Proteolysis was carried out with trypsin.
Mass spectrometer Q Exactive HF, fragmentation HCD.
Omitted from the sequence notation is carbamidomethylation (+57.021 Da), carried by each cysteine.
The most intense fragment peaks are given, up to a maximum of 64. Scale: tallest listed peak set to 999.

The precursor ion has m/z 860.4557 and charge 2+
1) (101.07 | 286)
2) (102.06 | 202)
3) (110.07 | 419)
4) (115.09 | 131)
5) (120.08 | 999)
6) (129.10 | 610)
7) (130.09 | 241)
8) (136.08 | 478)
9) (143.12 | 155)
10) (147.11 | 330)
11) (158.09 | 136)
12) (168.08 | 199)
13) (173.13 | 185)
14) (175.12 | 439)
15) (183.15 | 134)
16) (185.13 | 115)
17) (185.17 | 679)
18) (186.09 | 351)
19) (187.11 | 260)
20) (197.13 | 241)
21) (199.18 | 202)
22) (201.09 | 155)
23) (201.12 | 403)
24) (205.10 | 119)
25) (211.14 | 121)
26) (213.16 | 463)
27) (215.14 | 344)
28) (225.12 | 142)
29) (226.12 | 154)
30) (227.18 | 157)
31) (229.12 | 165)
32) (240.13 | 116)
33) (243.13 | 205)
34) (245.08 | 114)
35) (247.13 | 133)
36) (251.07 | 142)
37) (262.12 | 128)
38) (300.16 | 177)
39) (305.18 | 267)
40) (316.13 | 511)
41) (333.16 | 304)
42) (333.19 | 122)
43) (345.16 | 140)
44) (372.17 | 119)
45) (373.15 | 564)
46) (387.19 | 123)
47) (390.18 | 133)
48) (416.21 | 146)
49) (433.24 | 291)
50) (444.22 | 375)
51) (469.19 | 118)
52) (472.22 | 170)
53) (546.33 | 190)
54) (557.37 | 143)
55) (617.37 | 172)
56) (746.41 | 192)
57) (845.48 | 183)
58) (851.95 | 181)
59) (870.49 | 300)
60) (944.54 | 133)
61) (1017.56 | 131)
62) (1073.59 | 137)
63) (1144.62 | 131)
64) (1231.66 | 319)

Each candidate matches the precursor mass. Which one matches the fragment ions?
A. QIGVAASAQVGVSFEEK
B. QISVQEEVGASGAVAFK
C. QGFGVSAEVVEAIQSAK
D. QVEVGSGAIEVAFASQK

Choice C, QGFGVSAEVVEAIQSAK. Match counts for b and y ions: 1 for A, 1 for B, 14 for C and 2 for D.

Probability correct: 99%
Assignments: 101.07 -> a1, 102.06 -> imm E, 120.08 -> imm F, 129.10 -> y1-18, 130.09 -> y1-17, 147.11 -> y1, 158.09 -> a2, 168.08 -> b2-18, 185.13 -> internal-AI, 186.09 -> b2, 187.11 -> internal-VS, 201.09 -> internal-AE, 201.12 -> y2-17, 205.10 -> internal-GF, 229.12 -> internal-EV, 262.12 -> internal-GFG, 300.16 -> internal-AEV, 305.18 -> y3, 316.13 -> b3-17, 333.16 -> b3, 372.17 -> b4-18, 373.15 -> b4-17, 387.19 -> internal-VSAE, 390.18 -> b4, 416.21 -> y4-17, 433.24 -> y4, 472.22 -> b5-17, 546.33 -> y5, 617.37 -> y6, 746.41 -> y7, 845.48 -> y8, 944.54 -> y9, 1073.59 -> y10, 1144.62 -> y11, 1231.66 -> y12